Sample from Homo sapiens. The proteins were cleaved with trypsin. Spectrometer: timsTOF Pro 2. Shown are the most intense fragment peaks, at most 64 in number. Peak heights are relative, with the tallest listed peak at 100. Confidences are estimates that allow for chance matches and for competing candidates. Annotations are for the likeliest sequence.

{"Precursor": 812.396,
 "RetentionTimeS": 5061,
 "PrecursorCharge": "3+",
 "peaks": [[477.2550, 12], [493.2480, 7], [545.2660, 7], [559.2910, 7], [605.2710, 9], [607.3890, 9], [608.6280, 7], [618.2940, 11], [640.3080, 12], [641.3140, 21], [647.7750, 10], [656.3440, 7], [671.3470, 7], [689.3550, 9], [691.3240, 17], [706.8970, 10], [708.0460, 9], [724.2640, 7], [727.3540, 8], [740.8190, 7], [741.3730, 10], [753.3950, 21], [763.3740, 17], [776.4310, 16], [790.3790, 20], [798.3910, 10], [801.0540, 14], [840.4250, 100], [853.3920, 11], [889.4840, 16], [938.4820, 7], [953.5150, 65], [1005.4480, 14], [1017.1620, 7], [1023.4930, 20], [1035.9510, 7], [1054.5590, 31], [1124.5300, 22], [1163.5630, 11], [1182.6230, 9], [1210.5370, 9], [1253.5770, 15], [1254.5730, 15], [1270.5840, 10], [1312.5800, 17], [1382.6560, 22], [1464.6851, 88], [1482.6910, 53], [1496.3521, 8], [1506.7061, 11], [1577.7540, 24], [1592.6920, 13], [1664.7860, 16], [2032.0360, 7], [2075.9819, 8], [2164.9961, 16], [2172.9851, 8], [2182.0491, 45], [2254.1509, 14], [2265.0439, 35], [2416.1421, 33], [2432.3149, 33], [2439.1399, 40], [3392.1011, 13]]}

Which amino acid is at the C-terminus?
It is lysine (K).

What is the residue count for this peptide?
Peptide length = 21 residues.

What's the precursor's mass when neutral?
The calculation (m/z − 1.00728) × 3 returns 2434.166 Da.

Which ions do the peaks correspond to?
mz,ion
493.25,y4+
640.31,y5+ +F
753.40,y6+ +L
840.43,y7+ +S
953.52,y8+ +I
477.26,y8++
1054.56,y9+ +T
1182.62,y10+ +Q
656.34,y11++ +E
763.37,b7+
1023.49,b9+ +PY
1124.53,b10+ +T
1253.58,b11+ +E
691.32,b12++ +Q
1482.69,b13+ +T
798.39,b14++ +I
776.43,y7-CH4SO+
618.29,b11-H2O++
1464.69,b13-H2O+
1577.75,b14-H2O+
1664.79,b15-H2O+
1254.57,b11+ isotope

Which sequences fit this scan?
- AVTGYRDPYTEQTISLFQAM[+15.9949]K - near certain

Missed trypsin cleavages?
1 missed: after R6.

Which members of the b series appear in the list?
b7, b9, b10, b11, b12, b13 and b14.